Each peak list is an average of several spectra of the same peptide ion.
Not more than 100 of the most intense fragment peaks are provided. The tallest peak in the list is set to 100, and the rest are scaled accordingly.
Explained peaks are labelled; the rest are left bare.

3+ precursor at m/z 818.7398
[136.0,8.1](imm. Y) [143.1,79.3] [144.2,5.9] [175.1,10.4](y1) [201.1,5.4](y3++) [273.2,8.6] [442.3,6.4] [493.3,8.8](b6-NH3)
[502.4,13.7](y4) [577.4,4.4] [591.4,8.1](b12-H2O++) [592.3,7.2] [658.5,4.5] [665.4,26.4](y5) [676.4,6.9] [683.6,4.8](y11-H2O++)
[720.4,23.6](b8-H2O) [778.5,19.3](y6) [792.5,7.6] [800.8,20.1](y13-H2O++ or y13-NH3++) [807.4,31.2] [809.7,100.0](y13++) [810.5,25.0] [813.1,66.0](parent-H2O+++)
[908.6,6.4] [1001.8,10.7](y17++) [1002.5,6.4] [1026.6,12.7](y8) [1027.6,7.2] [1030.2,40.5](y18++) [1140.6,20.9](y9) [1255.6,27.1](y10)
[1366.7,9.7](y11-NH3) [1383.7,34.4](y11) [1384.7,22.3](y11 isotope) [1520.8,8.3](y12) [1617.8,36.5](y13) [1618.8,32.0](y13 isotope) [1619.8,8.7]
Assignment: QPGIGGEVVPHQDNTFLYTEPR, probability 0.99
Elemental formula: C109H164N30O35

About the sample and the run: Organism(s): Zea mays. MS/MS fragmentation: HCD. Fragment m/z values are accurate only to about 0.5.